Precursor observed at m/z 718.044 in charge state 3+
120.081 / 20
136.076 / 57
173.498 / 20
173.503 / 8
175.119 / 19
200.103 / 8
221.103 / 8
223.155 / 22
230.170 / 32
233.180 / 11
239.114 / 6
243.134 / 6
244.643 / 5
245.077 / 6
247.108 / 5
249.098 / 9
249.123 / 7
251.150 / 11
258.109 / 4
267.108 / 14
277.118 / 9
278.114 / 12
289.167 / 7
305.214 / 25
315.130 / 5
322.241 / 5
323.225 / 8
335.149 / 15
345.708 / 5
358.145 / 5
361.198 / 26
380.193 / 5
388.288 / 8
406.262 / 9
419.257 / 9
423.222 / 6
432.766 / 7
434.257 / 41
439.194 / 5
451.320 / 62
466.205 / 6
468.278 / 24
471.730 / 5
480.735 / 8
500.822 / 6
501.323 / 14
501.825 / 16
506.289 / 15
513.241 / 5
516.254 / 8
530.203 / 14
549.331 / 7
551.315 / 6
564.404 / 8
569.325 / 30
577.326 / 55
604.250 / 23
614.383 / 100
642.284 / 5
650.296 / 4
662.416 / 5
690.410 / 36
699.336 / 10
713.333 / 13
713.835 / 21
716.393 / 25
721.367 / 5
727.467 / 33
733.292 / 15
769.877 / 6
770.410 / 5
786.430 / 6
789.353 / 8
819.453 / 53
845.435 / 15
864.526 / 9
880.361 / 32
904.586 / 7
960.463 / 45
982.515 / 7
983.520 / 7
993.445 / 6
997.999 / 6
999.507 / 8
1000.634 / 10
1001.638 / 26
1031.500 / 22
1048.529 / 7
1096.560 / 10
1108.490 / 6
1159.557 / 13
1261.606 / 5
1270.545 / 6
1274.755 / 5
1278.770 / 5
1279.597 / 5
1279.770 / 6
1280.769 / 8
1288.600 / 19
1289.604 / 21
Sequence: [TMTpro]-YTFEDAQEHIYK[TMTpro] [high, 99%]
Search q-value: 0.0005
Labelled peaks:
y(1)	451.32
y(2)	614.38
y(3)	727.47
y(4)	864.53
y(4)++	432.77
b(1)	468.28
b(2)	569.33
b(3)	716.39
b(4)	845.44
b(5)	960.46
b(6)	1031.50
b(7)	1159.56
b(8)	1288.60
b(9)++	713.33
b(10)++	769.88
b(2)-H2O	551.32
int DAQ	315.13
int EHI	380.19
int AQEH	466.21
F immonium	120.08
Y immonium	136.08
tag ion	305.21
b(9)++ isotope	713.84
b(8) isotope	1289.60

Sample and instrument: This one is from Rattus norvegicus. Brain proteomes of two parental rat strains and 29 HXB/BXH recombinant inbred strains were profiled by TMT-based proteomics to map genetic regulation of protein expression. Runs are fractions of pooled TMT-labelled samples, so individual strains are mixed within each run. Proteins were cut into peptides with trypsin. The mass spectrometer used was Orbitrap Fusion, with HCD as the fragmentation method.